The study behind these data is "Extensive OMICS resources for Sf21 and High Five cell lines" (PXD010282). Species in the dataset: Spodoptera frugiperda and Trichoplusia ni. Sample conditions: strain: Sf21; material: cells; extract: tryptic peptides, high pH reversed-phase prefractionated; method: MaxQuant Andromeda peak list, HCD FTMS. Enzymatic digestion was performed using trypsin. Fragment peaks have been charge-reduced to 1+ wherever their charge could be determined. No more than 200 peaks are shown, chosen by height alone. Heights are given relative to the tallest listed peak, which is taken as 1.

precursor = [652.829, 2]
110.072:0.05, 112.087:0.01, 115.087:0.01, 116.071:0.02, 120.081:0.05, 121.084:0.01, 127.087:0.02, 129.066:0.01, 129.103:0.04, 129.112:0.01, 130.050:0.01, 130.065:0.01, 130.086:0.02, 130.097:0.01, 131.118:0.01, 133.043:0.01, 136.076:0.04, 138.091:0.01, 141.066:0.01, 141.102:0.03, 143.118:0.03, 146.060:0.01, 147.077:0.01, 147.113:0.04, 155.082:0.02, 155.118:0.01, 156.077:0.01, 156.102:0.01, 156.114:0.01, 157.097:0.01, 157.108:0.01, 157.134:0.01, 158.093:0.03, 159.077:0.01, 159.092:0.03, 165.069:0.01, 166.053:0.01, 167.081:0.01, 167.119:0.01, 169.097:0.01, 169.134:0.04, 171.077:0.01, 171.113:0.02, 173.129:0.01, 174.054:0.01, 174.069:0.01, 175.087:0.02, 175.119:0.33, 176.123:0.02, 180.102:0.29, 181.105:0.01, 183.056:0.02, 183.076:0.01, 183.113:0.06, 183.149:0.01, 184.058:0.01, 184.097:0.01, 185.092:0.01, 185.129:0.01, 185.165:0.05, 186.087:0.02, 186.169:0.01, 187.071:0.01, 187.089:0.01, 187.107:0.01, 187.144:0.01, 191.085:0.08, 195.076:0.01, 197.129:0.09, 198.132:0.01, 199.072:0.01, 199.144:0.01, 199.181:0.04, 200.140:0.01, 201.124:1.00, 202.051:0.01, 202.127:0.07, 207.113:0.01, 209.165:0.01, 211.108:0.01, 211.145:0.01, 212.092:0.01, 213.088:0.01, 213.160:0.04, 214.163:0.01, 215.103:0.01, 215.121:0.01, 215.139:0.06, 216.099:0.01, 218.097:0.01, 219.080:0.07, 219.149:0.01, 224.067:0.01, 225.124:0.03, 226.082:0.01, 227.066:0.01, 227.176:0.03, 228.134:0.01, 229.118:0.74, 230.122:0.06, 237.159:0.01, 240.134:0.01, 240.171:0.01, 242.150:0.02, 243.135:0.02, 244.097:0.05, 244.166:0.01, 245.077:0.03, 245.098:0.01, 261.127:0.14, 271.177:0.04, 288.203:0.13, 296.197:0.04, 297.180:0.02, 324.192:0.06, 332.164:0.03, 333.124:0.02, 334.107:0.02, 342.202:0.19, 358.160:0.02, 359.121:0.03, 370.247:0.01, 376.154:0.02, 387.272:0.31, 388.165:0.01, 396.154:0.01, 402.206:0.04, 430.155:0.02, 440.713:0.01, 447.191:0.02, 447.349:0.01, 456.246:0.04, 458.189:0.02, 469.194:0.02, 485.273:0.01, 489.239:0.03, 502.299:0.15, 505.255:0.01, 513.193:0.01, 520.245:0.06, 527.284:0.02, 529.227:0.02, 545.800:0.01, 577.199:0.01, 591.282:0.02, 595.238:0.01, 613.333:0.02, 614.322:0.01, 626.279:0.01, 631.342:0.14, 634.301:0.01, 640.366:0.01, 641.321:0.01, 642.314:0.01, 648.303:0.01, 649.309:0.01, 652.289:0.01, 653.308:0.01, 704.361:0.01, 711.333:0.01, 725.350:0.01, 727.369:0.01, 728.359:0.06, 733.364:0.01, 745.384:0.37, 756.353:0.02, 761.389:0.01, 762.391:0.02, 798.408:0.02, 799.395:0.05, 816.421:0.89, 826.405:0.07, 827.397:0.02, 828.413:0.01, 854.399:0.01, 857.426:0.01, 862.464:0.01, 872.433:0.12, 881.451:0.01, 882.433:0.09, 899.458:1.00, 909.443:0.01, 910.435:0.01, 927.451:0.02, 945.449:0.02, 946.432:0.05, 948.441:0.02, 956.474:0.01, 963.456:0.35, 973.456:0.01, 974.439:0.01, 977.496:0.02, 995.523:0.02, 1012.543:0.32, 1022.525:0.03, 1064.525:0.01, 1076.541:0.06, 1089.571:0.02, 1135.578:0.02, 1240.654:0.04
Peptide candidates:
* DLIM(ox)ANEDVLR: firm
Modifications: oxidation on M4 | Bonds covered: 9 of 10 | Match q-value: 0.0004 | Residues whose order the peaks leave open: D1-L2
Peak labels:
899.458 → y8-CH4SO
201.124 → a2
816.421 → y7
229.118 → b2
745.384 → y6
963.456 → y8
175.119 → y1
1012.543 → y9-CH4SO
387.272 → y3
342.202 → b3
502.299 → y4
261.127 → IM(ox) internal
631.342 → y5
288.203 → y2
191.085 → M(ox)A-CO internal
219.080 → M(ox)A internal
202.127 → a2 M+1
1076.541 → y9
728.359 → y6-NH3
230.122 → b2 M+1
324.192 → b3-H2O
946.432 → y8-NH3
185.165 → VL-CO internal
799.395 → y7-NH3
199.181 → LI-CO internal
271.177 → y2-NH3
213.160 → VL internal
158.093 → y1-NH3
489.239 → b4
332.164 → IM(ox)A internal
245.077 → ED internal
227.176 → LI internal
359.121 → NED internal
613.333 → y5-H2O
430.155 → ANED internal
798.408 → y7-H2O
333.124 → M(ox)AN internal
945.449 → y8-H2O
458.189 → NEDV internal
186.087 → AN internal
176.123 → y1 M+1
186.169 → VL-CO internal M+1
112.087 → immonium R-NH3
187.107 → DV-CO internal
485.273 → y4-NH3
157.108 → y1-H2O
370.247 → y3-NH3
211.108 → b2-H2O
727.369 → y6-H2O
227.066 → ED-H2O internal
214.163 → VL internal M+1
215.103 → DV internal
129.112 → immonium R
187.089 → AN internal M+1